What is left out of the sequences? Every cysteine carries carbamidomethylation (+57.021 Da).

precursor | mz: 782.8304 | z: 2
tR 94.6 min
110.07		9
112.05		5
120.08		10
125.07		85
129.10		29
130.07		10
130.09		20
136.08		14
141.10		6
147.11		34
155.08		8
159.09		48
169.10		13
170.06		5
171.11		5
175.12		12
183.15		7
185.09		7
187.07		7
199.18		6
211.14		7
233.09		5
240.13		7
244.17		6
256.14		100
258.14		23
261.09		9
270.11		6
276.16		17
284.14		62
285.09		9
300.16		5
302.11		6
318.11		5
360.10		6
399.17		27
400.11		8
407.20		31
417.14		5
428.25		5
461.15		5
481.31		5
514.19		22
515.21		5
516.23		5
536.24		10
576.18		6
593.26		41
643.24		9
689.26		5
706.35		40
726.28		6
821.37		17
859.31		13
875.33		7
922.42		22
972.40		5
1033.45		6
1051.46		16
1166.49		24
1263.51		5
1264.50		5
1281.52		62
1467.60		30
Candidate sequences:
#1 PWDDETDLGEMEK	99%
Calculated mass: 1563.6399 Da
Precursor mass error: +4.1 ppm
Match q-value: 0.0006
Observed mass: 1563.646 Da
Residues the ladder does not order: none
Assigned peaks: 129.10 y1-H2O, 130.09 y1-NH3, 147.11 y1, 159.09 imm W, 171.11 int LG, 187.07 int GE, 233.09 int EM-CO, 256.14 a2, 258.14 y2-H2O, 261.09 int EM, 276.16 y2, 284.14 b2, 300.16 int LGE, 302.11 int WD, 318.11 int GEM, 360.10 int DDE, 399.17 b3, 407.20 y3, 417.14 int WDD, 461.15 int DDET, 514.19 b4, 536.24 y4, 593.26 y5, 643.24 b5, 706.35 y6, 726.28 b6-H2O, 821.37 y7, 859.31 b7, 922.42 y8, 972.40 b8, 1033.45 y9-H2O, 1051.46 y9, 1166.49 y10, 1263.51 y11-H2O, 1264.50 y11-NH3, 1281.52 y11, 1467.60 y12

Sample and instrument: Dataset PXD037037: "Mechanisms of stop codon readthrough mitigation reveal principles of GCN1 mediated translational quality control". The study's record names Caenorhabditis elegans and Homo sapiens. Protein digestion was performed with trypsin. Mass spectrometer Q Exactive HF, fragmentation HCD.